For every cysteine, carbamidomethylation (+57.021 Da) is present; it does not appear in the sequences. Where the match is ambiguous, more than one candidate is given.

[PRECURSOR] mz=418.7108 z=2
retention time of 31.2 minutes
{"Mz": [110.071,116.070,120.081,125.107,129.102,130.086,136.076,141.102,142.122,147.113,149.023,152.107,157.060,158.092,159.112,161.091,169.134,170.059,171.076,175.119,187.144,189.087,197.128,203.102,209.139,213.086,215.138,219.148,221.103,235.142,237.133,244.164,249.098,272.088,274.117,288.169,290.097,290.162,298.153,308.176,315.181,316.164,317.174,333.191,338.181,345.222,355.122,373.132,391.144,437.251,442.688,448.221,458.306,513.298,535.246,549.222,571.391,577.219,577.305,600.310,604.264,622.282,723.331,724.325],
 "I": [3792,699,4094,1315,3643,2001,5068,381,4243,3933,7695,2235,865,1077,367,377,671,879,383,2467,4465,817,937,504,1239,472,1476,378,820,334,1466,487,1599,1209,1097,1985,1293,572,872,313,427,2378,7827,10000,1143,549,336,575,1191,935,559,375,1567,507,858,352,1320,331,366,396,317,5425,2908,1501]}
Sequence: LTSSDWK
P(correct): 0.99
Formula: C37H57N9O13; Theoretical neutral mass: 835.4076 Da; Mass error: -0.6 ppm; Share of listed intensity explained: 39%; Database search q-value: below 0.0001; From protein: Aryl-phospho-beta-D-glucosidase BglC, GH1 family (SAMN04487977_107113, A0A1H9HQL9); Location: 479-485; Neutral mass: 835.407 Da; Order not fixed by the main ion series: none
Identified fragments: 129.10 is y1-H2O | 130.09 is y1-NH3 | 147.11 is y1 | 187.14 is a2 | 197.13 is b2-H2O | 215.14 is b2 | 272.09 is SSD-H2O internal | 290.10 is SSD internal | 315.18 is y2-H2O | 316.16 is y2-NH3 | 333.19 is y2 | 391.14 is TSSD internal | 448.22 is y3 | 535.25 is y4 | 604.26 is y5-H2O | 622.28 is y5 | 723.33 is y6

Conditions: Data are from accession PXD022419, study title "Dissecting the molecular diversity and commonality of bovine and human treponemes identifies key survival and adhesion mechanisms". Sample details: material: cell pellet. Protease for the digest: trypsin. The experiment used Q Exactive as its mass spectrometer.